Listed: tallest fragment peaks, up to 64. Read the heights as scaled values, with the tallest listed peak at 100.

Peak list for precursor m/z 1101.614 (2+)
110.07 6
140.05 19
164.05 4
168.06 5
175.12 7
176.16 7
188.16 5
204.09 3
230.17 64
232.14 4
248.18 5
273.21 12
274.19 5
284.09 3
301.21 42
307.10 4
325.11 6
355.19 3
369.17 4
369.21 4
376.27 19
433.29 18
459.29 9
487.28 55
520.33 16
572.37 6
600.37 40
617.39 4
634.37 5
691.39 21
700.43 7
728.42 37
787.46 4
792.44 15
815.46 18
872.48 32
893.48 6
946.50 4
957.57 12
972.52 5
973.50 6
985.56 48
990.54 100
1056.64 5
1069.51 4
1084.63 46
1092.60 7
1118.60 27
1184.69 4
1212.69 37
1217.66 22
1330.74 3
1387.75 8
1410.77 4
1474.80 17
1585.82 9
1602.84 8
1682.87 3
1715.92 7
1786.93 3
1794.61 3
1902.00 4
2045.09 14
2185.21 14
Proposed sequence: (tmt)-AWLQSGLVQPTTGNSGK(tmt)
Match confidence: 99%
Modified residues: a TMT 6/10/11-plex tag on the N-terminus and a TMT 6/10/11-plex tag on K17
Elemental formula: C92[13C]8H162N24[15N]2O29
Intensity explained: 83%
Cleavages seen: 16 of 16
Species: Nematostella vectensis
Observed mass: 2201.213 Da
Identified fragments:
230.17 cleaved tag
273.21 a1
301.21 b1
376.27 y1
433.29 y2
459.29 a2
487.28 b2
520.33 y3
572.37 a3
600.37 b3
634.37 y4
691.39 y5
700.43 a4
728.42 b4
787.46 a5
792.44 y6
815.46 b5
872.48 b6
893.48 y7
957.57 a7
972.52 y8-H2O
973.50 y8-NH3
985.56 b7
990.54 y8
1056.64 a8
1084.63 b8
1092.60 prec-H2O++
1118.60 y9
1184.69 a9
1212.69 b9
1217.66 y10
1330.74 y11
1387.75 y12
1410.77 b11
1474.80 y13
1585.82 y14-NH3

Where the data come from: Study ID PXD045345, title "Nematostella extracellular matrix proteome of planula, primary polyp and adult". Sample organism: Nematostella vectensis. Conditions of this sample: material: decellularized mesoglea (extracellular matrix). The protein sample was treated with trypsin for digestion. Run on Q Exactive.